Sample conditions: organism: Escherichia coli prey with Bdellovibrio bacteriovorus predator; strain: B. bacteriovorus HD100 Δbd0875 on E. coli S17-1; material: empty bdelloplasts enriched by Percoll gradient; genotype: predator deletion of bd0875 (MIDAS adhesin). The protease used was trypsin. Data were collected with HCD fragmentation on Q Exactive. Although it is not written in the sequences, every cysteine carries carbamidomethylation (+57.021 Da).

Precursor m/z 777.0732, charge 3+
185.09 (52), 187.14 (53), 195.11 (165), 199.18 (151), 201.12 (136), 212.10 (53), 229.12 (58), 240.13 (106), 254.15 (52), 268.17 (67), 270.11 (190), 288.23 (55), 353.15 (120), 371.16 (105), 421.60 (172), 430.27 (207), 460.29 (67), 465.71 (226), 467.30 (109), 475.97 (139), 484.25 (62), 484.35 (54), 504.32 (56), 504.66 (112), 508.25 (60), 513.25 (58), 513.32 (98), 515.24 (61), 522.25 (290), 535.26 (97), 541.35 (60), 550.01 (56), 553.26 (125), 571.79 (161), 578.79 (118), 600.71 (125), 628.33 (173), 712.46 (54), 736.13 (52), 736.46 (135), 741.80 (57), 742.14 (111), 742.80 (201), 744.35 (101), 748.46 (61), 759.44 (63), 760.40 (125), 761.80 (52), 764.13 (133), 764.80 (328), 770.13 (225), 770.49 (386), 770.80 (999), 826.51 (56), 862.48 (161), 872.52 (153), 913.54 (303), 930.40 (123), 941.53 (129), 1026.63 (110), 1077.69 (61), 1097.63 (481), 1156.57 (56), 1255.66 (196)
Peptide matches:
1. CRKPSDADILVPGDTISLIGTT (0.55)
Peak assignments:
b8 2+ 465.71
b9-H2O 2+ 513.25
b9 2+ 522.25
b10 2+ 578.79
b11 2+ 628.33
b6 744.35
b8 930.40
b10 1156.57
b11 1255.66